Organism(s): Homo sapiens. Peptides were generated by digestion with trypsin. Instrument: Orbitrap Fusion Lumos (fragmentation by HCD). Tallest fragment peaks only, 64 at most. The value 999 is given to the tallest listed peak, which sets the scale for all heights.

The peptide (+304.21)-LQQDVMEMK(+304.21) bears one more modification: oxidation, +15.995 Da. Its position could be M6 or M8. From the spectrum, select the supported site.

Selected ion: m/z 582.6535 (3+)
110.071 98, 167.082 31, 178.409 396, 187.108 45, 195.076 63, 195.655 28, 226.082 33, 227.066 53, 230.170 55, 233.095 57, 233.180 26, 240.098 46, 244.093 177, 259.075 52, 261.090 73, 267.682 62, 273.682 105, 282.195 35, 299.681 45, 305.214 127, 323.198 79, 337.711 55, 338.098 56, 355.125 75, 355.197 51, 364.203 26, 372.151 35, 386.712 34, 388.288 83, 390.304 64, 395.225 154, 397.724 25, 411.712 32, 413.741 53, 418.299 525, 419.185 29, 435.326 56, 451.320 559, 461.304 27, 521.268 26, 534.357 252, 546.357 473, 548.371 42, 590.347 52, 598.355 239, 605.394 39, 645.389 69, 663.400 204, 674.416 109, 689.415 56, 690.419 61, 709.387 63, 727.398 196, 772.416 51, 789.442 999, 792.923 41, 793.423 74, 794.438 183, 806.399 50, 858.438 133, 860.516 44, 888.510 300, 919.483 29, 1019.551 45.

Placement on M8 fits y2^2 at 299.681, y2 at 598.355 and y3 at 727.398; placement on M6 does not. The site of modification is M8; the peptide is (+304.21)-LQQDVMEM(+15.99)K(+304.21).

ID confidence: confident
Identified fragments: 789.442 b4, 451.320 y1, 418.299 b1, 546.357 b2, 888.510 b5, 534.357 y2-CH4SO, 598.355 y2, 663.400 y3-CH4SO, 727.398 y3, 794.438 y4-CH4SO, 244.093 internal QD, 858.438 y4, 305.214 whole tag, 674.416 b3, 261.090 internal ME, 390.304 a1, 709.387 y3-H2O, 267.682 y2-CH4SO^2, 233.095 internal ME-CO, 772.416 b4-NH3, 355.197 y3-H2O^2, 299.681 y2^2, 1019.551 b6, 860.516 a5, 372.151 internal QQD, 364.203 y3^2